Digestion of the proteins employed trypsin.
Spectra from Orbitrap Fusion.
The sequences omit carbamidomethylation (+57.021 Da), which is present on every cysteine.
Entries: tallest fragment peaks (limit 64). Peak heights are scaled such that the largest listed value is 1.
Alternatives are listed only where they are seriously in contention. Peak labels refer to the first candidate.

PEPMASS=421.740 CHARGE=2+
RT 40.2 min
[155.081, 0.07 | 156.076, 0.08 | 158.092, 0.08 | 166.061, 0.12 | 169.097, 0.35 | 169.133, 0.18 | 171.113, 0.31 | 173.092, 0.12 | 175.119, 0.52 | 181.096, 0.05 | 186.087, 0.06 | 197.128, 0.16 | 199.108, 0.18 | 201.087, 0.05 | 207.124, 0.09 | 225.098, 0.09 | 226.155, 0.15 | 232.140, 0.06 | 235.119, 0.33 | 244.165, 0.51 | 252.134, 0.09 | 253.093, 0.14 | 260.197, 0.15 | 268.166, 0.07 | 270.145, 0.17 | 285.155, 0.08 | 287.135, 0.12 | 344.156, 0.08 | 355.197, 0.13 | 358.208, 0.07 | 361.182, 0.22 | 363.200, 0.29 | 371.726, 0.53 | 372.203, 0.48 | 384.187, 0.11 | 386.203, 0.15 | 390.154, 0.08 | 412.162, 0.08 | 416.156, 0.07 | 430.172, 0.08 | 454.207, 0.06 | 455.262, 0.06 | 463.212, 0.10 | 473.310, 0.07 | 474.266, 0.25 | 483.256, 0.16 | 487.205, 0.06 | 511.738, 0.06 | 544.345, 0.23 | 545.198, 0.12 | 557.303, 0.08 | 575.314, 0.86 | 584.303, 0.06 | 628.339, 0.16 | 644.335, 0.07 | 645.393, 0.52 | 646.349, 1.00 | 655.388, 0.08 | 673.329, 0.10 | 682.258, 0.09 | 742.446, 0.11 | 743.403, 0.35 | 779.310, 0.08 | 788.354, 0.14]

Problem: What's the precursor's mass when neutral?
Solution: 841.465 Da, obtained as 2 × (m/z − 1.00728).

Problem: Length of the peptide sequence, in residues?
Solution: A total of 8 residues.

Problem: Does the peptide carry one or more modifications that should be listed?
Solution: No, there is none to report.

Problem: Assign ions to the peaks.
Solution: [(175.119, "y1 +R"), (361.182, "y3 +AD"), (474.266, "y4 +L"), (575.314, "y5 +T"), (646.349, "y6 +A"), (743.403, "y7 +P"), (372.203, "y7^2"), (197.128, "b2 +VP"), (268.166, "b3 +A"), (158.092, "y1-17"), (344.156, "y3-17"), (557.303, "y5-18"), (628.339, "y6-18"), (363.200, "y7-18^2"), (169.133, "a2"), (155.081, "internal AT-18"), (169.097, "internal PA"), (173.092, "internal AT"), (252.134, "internal PAT-18"), (270.145, "internal PAT")]

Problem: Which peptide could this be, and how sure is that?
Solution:
1. VPATLADR (confidence 0.99)
Apparently also in the isolation window: TPTANVIK (2+, m/z 422.25): b2 199.108, y2 260.197, y4 473.310, y5 544.345, b6 584.303, y6 645.393, y7 742.446